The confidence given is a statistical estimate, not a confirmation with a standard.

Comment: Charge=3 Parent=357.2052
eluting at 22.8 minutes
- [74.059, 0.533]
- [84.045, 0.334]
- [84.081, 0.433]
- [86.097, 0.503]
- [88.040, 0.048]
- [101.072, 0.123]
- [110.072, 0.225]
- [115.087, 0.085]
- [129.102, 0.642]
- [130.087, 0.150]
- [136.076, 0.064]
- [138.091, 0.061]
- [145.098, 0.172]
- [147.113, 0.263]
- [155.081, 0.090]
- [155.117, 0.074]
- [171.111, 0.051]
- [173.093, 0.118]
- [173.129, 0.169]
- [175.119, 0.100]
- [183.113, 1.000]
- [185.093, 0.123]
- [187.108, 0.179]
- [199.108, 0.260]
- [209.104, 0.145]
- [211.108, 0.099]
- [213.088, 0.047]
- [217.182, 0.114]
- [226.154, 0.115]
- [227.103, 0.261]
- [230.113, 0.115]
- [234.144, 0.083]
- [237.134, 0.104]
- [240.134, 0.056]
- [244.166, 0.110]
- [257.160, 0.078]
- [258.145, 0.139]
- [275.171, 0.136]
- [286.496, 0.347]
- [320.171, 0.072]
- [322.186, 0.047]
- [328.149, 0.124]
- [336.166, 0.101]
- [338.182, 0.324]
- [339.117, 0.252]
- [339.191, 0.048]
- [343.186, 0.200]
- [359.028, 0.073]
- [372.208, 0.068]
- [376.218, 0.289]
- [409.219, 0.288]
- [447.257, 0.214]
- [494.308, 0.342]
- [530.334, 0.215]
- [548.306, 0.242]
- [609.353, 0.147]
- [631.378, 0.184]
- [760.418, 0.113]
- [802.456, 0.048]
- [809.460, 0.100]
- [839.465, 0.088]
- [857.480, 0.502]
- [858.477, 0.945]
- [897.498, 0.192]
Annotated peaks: 147.113 y1 +K | 74.059 y1(2+) | 275.171 y2 +Q | 138.091 y2(2+) | 376.218 y3 +T | 447.257 y4 +A | 548.306 y5 +T | 338.182 b3 +TVH | 409.219 b4 +A | 129.102 y1-H2O | 130.087 y1-NH3 | 257.160 y2-H2O | 258.145 y2-NH3 | 322.186 y6-H2O(2+) | 183.113 b2-H2O | 320.171 b3-H2O | 173.129 a2 | 84.045 immonium Q-NH3 | 84.081 immonium K-NH3 | 86.097 immonium L/I | 101.072 immonium Q | 110.072 immonium H
Putative IDs:
#1 TVHAITATQK	99%
Modified residues: none
Calculated mass: 1068.5928 Da
Error: +0.9 ppm
Species: Homo sapiens
Precursor neutral mass: 1068.594 Da

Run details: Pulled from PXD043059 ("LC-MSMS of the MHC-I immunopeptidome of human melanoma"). Sample species: Homo sapiens. Sample details: extract: MHC class I immunoprecipitated peptides. Was there a digestion step? No, the peptides were measured without protease treatment. The measurements were made on orbitrap.